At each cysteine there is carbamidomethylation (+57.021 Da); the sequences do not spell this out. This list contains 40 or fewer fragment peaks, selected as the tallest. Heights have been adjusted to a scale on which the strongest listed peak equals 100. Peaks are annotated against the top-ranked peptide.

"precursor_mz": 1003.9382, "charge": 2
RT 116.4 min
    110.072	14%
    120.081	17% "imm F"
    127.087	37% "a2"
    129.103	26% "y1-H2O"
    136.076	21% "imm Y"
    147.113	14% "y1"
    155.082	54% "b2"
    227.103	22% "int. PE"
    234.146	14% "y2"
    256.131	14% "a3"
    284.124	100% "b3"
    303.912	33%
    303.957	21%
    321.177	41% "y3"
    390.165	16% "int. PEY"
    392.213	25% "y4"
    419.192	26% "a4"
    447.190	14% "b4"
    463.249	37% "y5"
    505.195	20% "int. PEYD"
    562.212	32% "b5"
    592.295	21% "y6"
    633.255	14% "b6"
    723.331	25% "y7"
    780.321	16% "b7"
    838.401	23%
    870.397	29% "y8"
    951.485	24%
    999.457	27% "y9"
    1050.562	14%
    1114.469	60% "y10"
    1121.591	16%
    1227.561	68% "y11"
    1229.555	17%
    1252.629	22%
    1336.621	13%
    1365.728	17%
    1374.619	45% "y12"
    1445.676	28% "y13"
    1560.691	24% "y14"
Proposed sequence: GPEYDAFLDEFMEAASSK
Est. probability: 0.99
Error: +0.2 ppm
Explained intensity: 81%
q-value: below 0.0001
Neutral mass: 2005.862 Da
Order not shown by the fragments: G1-P2

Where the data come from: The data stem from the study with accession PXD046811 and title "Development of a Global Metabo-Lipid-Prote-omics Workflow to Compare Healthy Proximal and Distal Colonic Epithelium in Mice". Material from Mus musculus was analysed. Recorded for this sample: genotype: wild type; health: healthy. Enzyme used for proteolysis: trypsin. Note that the data were acquired on Q Exactive HF-X with HCD fragmentation.